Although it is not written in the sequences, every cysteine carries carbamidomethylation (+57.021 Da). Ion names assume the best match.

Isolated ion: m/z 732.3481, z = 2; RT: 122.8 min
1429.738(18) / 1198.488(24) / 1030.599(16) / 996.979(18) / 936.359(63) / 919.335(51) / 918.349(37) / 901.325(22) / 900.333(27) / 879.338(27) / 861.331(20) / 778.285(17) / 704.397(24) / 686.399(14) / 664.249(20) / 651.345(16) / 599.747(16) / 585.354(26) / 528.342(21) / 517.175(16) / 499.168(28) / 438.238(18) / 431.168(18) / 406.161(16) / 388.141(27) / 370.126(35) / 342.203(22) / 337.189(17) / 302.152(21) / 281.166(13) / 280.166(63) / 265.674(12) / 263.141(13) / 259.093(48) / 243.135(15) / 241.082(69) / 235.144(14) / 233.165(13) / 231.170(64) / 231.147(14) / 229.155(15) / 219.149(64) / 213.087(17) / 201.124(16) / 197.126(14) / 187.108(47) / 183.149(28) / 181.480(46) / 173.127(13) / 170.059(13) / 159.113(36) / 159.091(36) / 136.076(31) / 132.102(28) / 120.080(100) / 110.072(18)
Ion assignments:
132.102: y1
231.170: y2
528.342: y5
585.354: y6
686.399: y7
259.093: b2
388.141: b3
517.175: b4
664.249: b5
778.285: b6
879.338: b7
936.359: b8
241.082: b2-H2O
370.126: b3-H2O
499.168: b4-H2O
861.331: b7-H2O
918.349: b8-H2O
919.335: b8-NH3
159.113: int(SV-CO)
173.127: int(LS-CO)
187.108: int(SV)
201.124: int(LS)
406.161: int(EEF)
120.080: F immonium
Suggested sequence: EEEEFNTGPLSVL - near certain
Mods: none; Molecular formula: C64H98N14O25; Calculated mass: 1462.6828 Da; Mass error: -0.8 ppm; Bond coverage: 9 of 12; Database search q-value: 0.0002; Peptide ends: one end was not made by the enzyme; Residues whose order the peaks leave open: P9-S11

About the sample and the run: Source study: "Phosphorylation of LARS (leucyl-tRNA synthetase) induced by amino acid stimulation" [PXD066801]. The sample analysed here came from Homo sapiens. The study asks which post-translational modifications leucyl-tRNA synthetase (LARS) acquires when cells are stimulated with amino acids, linked to its lysosomal, mTORC1-activating role. FLAG-tagged LARS expressed in HEK293T cells was affinity-purified after 24 h amino acid starvation or after 1 h amino acid restimulation, and the LARS gel band was analysed for phosphorylation. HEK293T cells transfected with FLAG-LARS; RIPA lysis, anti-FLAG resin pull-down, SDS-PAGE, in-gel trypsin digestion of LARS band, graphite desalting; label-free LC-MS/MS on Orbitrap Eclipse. Recorded for this sample: strain: HEK293T; material: cells; genotype: overexpression of FLAG-tagged LARS; extract: anti-FLAG affinity purification, in-gel digest of LARS band. Proteins were proteolysed with trypsin. Run on Orbitrap Eclipse.